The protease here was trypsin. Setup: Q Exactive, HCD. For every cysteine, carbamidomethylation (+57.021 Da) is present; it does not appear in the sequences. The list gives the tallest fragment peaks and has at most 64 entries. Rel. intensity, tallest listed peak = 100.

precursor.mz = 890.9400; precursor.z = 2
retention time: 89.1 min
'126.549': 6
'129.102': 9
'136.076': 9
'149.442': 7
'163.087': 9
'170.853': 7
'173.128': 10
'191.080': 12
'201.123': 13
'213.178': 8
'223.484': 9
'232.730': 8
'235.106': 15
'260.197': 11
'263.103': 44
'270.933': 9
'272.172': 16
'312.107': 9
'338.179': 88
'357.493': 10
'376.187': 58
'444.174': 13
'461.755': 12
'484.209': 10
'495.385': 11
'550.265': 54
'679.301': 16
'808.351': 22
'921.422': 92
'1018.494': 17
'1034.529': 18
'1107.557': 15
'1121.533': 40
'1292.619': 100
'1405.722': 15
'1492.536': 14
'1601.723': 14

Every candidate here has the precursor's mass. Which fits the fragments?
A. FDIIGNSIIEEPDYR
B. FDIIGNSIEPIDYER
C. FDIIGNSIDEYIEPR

Select A (FDIIGNSIIEEPDYR). Matched b and y ion counts: 11 for A, 7 for B and 8 for C.

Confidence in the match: 99%
Peak identities:
1292.619  y11
921.422  y7
338.179  y2
376.187  b3
550.265  y4
263.103  b2
1121.533  y9
808.351  y6
1034.529  y8
679.301  y5
235.106  a2
1405.722  y12
201.123  internal-SI
173.128  internal-SI-CO
136.076  imm(Y)